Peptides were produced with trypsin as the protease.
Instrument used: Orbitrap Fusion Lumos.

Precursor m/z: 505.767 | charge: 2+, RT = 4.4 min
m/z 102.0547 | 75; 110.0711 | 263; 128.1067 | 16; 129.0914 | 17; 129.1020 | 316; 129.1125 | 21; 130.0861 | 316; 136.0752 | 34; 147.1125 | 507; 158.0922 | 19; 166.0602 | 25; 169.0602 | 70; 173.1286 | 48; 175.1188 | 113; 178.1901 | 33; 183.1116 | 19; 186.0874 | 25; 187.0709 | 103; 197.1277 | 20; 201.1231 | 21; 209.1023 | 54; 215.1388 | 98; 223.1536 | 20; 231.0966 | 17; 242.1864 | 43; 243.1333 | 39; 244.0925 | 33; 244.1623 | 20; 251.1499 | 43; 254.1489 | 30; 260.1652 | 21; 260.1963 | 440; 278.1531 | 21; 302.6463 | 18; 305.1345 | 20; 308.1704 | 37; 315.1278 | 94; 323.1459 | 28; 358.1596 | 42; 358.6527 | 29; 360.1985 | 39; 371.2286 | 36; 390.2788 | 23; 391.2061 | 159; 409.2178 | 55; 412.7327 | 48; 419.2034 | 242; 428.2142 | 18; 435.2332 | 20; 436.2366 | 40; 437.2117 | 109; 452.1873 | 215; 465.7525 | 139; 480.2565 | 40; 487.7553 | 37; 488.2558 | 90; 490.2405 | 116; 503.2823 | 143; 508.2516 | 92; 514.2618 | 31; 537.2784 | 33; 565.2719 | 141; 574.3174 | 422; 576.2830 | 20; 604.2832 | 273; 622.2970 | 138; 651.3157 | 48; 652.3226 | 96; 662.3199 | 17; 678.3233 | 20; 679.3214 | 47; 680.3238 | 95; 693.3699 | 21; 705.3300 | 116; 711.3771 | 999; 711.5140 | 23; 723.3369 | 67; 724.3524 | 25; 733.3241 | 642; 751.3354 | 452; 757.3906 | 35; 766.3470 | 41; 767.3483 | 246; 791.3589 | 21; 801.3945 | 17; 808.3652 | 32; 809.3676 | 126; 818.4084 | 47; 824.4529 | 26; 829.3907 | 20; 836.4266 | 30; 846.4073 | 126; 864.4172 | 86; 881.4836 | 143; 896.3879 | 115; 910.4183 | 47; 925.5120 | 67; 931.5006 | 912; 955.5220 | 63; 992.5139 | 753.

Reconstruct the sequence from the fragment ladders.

The precursor at m/z 505.767, charge 2+, has a neutral mass of 1009.519 Da.

y series read C-terminus first; origin at water plus a proton (19.018):
y1 147.1125: +128.0947 = K
y2 260.1963: +113.0838 = L/I
y4 503.2823: +243.0860 = perhaps D + Q, or E + N, or G + W (order unknown)
y5 574.3174: +71.0351 = A
y6 711.3771: +137.0597 = H
y7 824.4529: +113.0758 = L/I
y8 881.4836: +57.0307 = G
Last y ion to whole peptide (MH+): 129.04 = E

b ions read from the N-terminal end; the starting point is a proton (1.007):
b ion 187.0709: +186.0636 = perhaps W, or A + D, or E + G (order unknown)
b ion 437.2117: +250.1408 = perhaps H + L/I (order unknown)
b ion 508.2516: +71.0399 = A
b ion 622.2970: +114.0454 = N
b ion 751.3354: +129.0384 = E
b ion 864.4172: +113.0818 = L/I
Remaining mass between the last b ion and MH+ - H2O: 128.10 = K

The peptide matched here is EGIHANEIK; its mass is calculated as 1009.519 Da. The ladders do not distinguish L from I.

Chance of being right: 99%
Annotation:
y6 711.3771
b7-18 733.3241
y1 147.1125
b7 751.3354
y2 260.1963
y5 574.3174
y1-18 129.1020
y1-17 130.0861
b6-18 604.2832
imm(H) 110.0711
b4-18 419.2034
internal-HANE 452.1873
y4 503.2823
y8 881.4836
b6 622.2970
b8-18 846.4073
b5-18 490.2405
b4 437.2117
b2 187.0709
internal-EI-28 215.1388
internal-ANE 315.1278
b5 508.2516
b8 864.4172
a1 102.0547
b2-18 169.0602
a7 723.3369
a4 409.2178
internal-HA 209.1023
y7^2 412.7327
y2-18 242.1864
internal-IH 251.1499
a5 480.2565
internal-EI 243.1333
internal-GIH 308.1704
y3-18 371.2286
internal-NE 244.0925
a8 836.4266
internal-HAN 323.1459
y7 824.4529
internal-AN 186.0874
y6-18 693.3699
internal-IH-28 223.1536
internal-AN-28 158.0922
internal-ANEI 428.2142
b6-18^2 302.6463